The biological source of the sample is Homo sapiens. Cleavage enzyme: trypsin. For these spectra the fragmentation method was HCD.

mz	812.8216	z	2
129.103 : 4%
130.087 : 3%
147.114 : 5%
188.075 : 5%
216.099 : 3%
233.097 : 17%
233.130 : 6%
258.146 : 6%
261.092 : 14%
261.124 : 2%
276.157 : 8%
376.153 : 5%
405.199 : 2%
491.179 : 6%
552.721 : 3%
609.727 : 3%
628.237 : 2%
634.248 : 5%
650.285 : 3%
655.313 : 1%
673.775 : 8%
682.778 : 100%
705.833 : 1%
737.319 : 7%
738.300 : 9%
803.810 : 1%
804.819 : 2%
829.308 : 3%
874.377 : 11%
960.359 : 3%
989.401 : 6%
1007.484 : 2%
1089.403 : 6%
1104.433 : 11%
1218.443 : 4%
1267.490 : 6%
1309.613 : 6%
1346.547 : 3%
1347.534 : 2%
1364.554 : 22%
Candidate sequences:
1. MEPYDDHSNMEEK, very high
Modified residues: none | Molecular formula: C66H97N17O27S2 | Precursor mass error: +6.5 ppm | Precursor neutral mass: 1623.629 Da
Assigned peaks: 147.114 -> y1 | 276.157 -> y2 | 405.199 -> y3 | 650.285 -> y5 | 737.319 -> y6 | 874.377 -> y7 | 989.401 -> y8 | 1104.433 -> y9 | 552.721 -> y9^2 | 1267.490 -> y10 | 634.248 -> y10^2 | 1364.554 -> y11 | 682.778 -> y11^2 | 261.092 -> b2 | 1089.403 -> b9 | 129.103 -> y1-18 | 130.087 -> y1-17 | 258.146 -> y2-18 | 1346.547 -> y11-18 | 1347.534 -> y11-17 | 673.775 -> y11-18^2 | 738.300 -> y12-18^2 | 233.097 -> a2 | 803.810 -> precursor-18^2 | 233.130 -> int PY-28 | 261.124 -> int PY | 376.153 -> int PYD | 491.179 -> int PYDD | 628.237 -> int PYDDH